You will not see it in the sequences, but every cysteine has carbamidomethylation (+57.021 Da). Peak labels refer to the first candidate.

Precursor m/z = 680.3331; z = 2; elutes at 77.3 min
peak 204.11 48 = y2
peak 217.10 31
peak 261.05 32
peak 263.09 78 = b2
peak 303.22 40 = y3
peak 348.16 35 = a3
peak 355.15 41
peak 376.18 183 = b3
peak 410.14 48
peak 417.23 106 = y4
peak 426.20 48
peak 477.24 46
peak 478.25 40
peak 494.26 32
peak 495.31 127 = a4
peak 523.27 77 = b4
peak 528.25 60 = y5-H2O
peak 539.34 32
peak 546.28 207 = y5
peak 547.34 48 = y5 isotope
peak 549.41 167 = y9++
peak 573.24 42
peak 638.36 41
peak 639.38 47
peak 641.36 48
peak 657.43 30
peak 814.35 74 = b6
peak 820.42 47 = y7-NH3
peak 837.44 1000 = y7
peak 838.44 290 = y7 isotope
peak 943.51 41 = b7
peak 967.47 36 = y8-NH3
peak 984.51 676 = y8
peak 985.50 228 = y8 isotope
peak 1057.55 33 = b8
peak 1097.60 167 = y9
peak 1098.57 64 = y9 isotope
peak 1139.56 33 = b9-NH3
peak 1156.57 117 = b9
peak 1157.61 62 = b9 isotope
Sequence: FDIFYQENVGK (confidence 99%)
Chemical formula: C64H90N14O19
Calculated mass: 1358.6507 Da
Precursor error: +0.7 ppm
Bond coverage: 7 of 10
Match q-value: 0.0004
Source protein: Triosephosphate isomerase (tpiA, P0C0J6)
Neutral mass: 1358.652 Da
Order not shown by the fragments: F1-D2, Y5-Q6, G10-K11

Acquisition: The study covers Mesomycoplasma hyopneumoniae 232 and Mycoplasma feriruminatoris. Recorded for this sample: strain: 232; material: cells; medium: Hayflick medium without glucose with 0.5% sodium pyruvate; time: 48 h growth. The protein sample was treated with trypsin for digestion. Instrument: LTQ Orbitrap Velos (fragmentation by CID). Expect fragment mass errors of up to 0.5 m/z.